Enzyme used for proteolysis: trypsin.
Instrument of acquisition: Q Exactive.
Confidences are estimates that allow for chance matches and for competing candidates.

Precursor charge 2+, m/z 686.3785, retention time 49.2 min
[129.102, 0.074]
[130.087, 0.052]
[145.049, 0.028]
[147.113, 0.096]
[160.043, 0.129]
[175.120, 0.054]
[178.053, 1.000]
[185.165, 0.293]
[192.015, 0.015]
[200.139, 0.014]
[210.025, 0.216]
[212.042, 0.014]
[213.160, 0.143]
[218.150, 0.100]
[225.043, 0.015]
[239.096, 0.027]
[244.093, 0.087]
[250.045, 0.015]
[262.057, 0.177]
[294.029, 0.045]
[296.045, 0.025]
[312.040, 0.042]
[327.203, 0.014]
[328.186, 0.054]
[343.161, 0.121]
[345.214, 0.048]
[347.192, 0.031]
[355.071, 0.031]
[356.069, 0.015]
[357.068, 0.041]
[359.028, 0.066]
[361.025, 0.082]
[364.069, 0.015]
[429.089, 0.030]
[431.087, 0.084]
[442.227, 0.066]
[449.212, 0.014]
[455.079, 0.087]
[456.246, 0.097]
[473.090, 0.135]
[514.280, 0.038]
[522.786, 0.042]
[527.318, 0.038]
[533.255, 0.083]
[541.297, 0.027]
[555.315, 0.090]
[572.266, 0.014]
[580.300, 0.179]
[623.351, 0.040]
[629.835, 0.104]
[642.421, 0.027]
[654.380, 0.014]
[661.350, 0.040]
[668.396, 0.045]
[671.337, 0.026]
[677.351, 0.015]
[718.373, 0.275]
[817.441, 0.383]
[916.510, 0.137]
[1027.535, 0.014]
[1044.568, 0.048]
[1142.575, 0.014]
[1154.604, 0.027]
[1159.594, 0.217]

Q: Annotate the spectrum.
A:
147.113  y1 +K
218.150  y2 +A
347.192  y3 +E
533.255  y5 +GE
661.350  y6 +K
718.373  y7 +G
817.441  y8 +V
916.510  y9 +V
1044.568  y10 +Q
522.786  y10 2+
1159.594  y11 +D
580.300  y11 2+
629.835  y12 2+ +V
213.160  b2 +IV
328.186  b3 +D
456.246  b4 +Q
555.315  b5 +V
654.380  b6 +V
1154.604  b11
129.102  y1-H2O
130.087  y1-NH3
200.139  y2-H2O
1027.535  y10-NH3
514.280  y10-NH3 2+
1142.575  y11-NH3
185.165  a2
527.318  a5
244.093  int DQ
327.203  int QVV
343.161  int VDQ
442.227  int VDQV

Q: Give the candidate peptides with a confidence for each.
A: IVDQVVGKGEEAK
Conf.: 0.99